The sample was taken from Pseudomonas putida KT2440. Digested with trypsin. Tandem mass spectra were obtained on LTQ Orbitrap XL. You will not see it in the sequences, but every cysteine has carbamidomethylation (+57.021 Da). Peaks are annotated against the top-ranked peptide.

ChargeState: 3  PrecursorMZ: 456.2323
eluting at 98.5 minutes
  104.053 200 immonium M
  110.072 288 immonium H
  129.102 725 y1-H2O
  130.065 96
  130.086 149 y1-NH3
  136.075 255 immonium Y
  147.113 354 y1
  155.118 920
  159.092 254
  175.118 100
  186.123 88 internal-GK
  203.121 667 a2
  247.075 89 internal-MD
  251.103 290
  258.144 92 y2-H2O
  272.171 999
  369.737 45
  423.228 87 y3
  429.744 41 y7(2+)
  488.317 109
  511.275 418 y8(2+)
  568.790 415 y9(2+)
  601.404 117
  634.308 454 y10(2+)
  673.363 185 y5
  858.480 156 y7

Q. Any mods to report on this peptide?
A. No.

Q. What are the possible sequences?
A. {"VMDYGKHLFEK": "99%"}